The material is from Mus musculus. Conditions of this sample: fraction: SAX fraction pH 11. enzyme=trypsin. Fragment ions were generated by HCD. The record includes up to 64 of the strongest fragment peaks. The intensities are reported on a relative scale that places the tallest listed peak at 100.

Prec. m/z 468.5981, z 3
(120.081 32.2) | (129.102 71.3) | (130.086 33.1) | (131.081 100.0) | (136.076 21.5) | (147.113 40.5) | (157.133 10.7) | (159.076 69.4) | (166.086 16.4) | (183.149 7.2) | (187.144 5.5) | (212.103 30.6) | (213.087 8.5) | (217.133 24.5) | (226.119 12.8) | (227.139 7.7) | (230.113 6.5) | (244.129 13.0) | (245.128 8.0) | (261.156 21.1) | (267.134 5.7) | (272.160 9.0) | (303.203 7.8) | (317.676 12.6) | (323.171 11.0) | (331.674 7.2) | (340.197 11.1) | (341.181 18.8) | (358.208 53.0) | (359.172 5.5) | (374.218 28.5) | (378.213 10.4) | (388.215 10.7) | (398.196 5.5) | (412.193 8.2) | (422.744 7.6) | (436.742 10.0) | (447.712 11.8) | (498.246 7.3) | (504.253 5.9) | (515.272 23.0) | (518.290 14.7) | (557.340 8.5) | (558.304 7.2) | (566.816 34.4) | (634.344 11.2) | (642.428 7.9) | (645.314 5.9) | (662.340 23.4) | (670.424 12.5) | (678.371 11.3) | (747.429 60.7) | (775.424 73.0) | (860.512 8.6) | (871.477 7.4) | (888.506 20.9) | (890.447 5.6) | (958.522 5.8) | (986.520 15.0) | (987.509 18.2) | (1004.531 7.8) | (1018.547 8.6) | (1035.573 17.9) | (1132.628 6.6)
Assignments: y1 +K 147.113; y2 +N 261.156; y2++ 131.081; y3 +P 358.208; y7 888.506; y8 +F 1035.573; y8++ 518.290; y9 +P 1132.628; y9++ 566.816; y9+++ 378.213; b2 +SA 159.076; b3 +L 272.160; y1-H2O 129.102; y1-NH3 130.086; y2-NH3 244.129; y3-H2O 340.197; y3-NH3 341.181; y7-NH3 871.477; y8-NH3 1018.547; y9-NH3++ 558.304; internal PN 212.103; internal PF-CO 217.133; internal PF 245.128; internal PFN 359.172; internal PFNR 515.272; internal PFNRF 662.340; internal PFNRFL 775.424; immonium F 120.081
What it could be:
  SALPFNRFLPNK (prob. 99%)
Modifications: none; Chemical formula: C66H102N18O16; Monoisotopic mass: 1402.7721 Da; Mass error: +0.2 ppm; Intensity explained: 66%; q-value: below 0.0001; Source protein: LIM domain only 7 (Lmo7, A0AAQ4VMW3); Protein's organism: Mus musculus; Order not shown by the fragments: S1-A2, N6-L9